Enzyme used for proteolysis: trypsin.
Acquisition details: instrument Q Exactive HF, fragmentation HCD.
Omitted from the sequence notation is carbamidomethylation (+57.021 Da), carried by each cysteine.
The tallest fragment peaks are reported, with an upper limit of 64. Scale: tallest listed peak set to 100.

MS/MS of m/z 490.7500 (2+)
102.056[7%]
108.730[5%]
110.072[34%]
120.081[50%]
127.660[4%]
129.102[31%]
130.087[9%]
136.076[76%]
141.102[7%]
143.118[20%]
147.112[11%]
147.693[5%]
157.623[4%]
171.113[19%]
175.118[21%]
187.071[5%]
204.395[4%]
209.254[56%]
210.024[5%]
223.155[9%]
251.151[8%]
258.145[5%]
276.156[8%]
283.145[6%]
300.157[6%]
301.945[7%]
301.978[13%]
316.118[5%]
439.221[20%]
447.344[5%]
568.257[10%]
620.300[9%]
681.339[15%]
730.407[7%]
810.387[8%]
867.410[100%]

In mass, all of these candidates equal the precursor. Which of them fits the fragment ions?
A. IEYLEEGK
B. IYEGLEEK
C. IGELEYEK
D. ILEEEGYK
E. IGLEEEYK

C, peptide IGELEYEK. Matched b and y fragment ions: 2 for A, 3 for B, 9 for C, 2 for D and 6 for E.

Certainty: confident
Annotation: 102.056 -> imm(E), 129.102 -> y(1)-H2O, 130.087 -> y(1)-NH3, 136.076 -> imm(Y), 143.118 -> a(2), 147.112 -> y(1), 171.113 -> b(2), 187.071 -> internal GE, 258.145 -> y(2)-H2O, 276.156 -> y(2), 300.157 -> b(3), 439.221 -> y(3), 568.257 -> y(4), 681.339 -> y(5), 810.387 -> y(6), 867.410 -> y(7)